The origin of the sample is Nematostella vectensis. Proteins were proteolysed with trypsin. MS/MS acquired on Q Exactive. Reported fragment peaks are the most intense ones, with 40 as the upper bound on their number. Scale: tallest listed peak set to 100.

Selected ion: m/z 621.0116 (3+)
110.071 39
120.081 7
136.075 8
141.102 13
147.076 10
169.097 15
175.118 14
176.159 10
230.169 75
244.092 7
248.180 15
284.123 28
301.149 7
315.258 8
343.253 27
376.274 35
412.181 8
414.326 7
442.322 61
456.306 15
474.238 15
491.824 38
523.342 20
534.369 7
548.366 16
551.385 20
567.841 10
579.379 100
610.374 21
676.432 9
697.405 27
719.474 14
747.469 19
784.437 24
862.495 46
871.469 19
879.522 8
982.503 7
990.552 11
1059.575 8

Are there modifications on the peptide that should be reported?
The answer is yes: a TMT 6/10/11-plex tag on the N-terminus and a TMT 6/10/11-plex tag on K13.

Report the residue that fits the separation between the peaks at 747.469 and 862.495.
The step is 115.026; aspartate (D) has residue mass 115.027 and matches it.

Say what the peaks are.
[(376.274, "y1 +K[+229.1629]"), (523.342, "y2 +F"), (610.374, "y3 +S"), (697.405, "y4 +S"), (784.437, "y5 +S"), (871.469, "y6 +S"), (343.253, "b1 +[+229.1629]-L"), (442.322, "b2 +V"), (579.379, "b3 +H"), (676.432, "b4 +P"), (747.469, "b5 +A"), (862.495, "b6 +D"), (990.552, "b7 +Q"), (982.503, "y7-NH3"), (1059.575, "b8-H2O"), (315.258, "a1"), (414.326, "a2"), (551.385, "a3"), (719.474, "a5"), (141.102, "int. PA-CO"), (169.097, "int. PA"), (244.092, "int. DQ"), (284.123, "int. PAD"), (412.181, "int. PADQ"), (110.071, "imm H"), (120.081, "imm F"), (230.169, "cleaved tag")]

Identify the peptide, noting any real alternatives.
[+229.1629]-LVHPADQSSSSFK[+229.1629] [0.99]

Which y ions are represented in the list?
y1, y2, y3, y4, y5 and y6.

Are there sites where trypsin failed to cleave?
Zero missed sites.